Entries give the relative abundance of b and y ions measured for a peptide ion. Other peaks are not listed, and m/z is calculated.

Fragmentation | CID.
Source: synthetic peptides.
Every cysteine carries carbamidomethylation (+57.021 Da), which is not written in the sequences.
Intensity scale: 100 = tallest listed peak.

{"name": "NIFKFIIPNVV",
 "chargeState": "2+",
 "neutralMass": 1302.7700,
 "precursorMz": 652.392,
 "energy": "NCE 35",
 "mz_array": [228.134, 375.203, 428.250, 438.771, 503.298, 538.829, 541.334, 544.319, 593.853, 595.371, 763.450, 801.487, 876.534, 929.582, 973.587, 1076.650, 1087.630],
 "intensity_array": [3, 2, 72, 1, 5, 2, 26, 6, 82, 3, 28, 2, 100, 2, 1, 13, 3],
 "label": ["b(2)+", "b(3)+", "y(4)+", "b(7)++", "b(4)+", "y(9)++", "y(5)+", "b(9)++", "b(10)++", "y(10)++", "b(6)+", "y(7)+", "b(7)+", "y(8)+", "b(8)+", "y(9)+", "b(9)+"]}

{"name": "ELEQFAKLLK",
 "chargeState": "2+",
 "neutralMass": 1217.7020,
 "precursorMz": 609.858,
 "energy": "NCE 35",
 "mz_array": [243.134, 260.197, 286.710, 372.177, 373.281, 424.274, 480.263, 488.795, 500.235, 501.376, 536.805, 545.337, 572.413, 647.304, 718.341, 719.481, 846.436, 847.540, 959.520, 976.583, 1072.604, 1089.667],
 "intensity_array": [15, 4, 5, 9, 7, 25, 70, 68, 19, 48, 26, 85, 100, 16, 15, 85, 5, 73, 7, 64, 13, 3],
 "label": ["b(2)+", "y(2)+", "y(5)++", "b(3)+", "y(3)+", "y(7)++", "b(8)++", "y(8)++", "b(4)+", "y(4)+", "b(9)++", "y(9)++", "y(5)+", "b(5)+", "b(6)+", "y(6)+", "b(7)+", "y(7)+", "b(8)+", "y(8)+", "b(9)+", "y(9)+"]}

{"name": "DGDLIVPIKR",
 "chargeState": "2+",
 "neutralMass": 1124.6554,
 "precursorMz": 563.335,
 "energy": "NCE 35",
 "mz_array": [173.056, 175.119, 288.083, 303.214, 363.255, 401.167, 416.298, 419.797, 477.311, 505.821, 513.351, 514.251, 612.419, 613.319, 725.503, 838.587],
 "intensity_array": [2, 3, 32, 2, 2, 29, 2, 17, 8, 38, 93, 43, 100, 37, 50, 4],
 "label": ["b(2)+", "y(1)+", "b(3)+", "y(2)+", "y(6)++", "b(4)+", "y(3)+", "y(7)++", "y(8)++", "y(9)++", "y(4)+", "b(5)+", "y(5)+", "b(6)+", "y(6)+", "y(7)+"]}

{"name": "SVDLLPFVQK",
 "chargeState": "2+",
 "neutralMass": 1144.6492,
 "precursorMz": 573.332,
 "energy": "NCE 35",
 "mz_array": [187.108, 275.171, 302.135, 374.240, 415.219, 480.282, 521.308, 528.303, 529.816, 618.361, 731.445, 844.529, 871.492, 959.556, 999.551],
 "intensity_array": [5, 2, 12, 1, 14, 4, 2, 41, 10, 100, 25, 6, 2, 29, 3],
 "label": ["b(2)+", "y(2)+", "b(3)+", "y(3)+", "b(4)+", "y(8)++", "y(4)+", "b(5)+", "y(9)++", "y(5)+", "y(6)+", "y(7)+", "b(8)+", "y(8)+", "b(9)+"]}

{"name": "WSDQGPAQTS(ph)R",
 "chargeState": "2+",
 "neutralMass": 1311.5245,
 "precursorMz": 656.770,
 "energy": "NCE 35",
 "mz_array": [274.119, 321.634, 342.117, 370.160, 389.146, 398.671, 443.165, 462.700, 517.204, 520.214, 563.730, 571.224, 574.226, 642.261, 671.278, 739.313, 742.315, 796.335, 870.374, 924.393, 971.422, 1039.420, 1126.453, 1138.420],
 "intensity_array": [27, 1, 19, 16, 27, 5, 33, 42, 93, 68, 69, 14, 40, 32, 7, 68, 11, 100, 43, 15, 4, 32, 10, 9],
 "label": ["b(2)+", "y(5)++", "y(2)+", "y(6)++", "b(3)+", "y(7)++", "y(3)+", "y(8)++", "b(4)+", "y(9)++", "y(10)++", "y(4)+", "b(5)+", "y(5)+", "b(6)+", "y(6)+", "b(7)+", "y(7)+", "b(8)+", "y(8)+", "b(9)+", "y(9)+", "y(10)+", "b(10)+"]}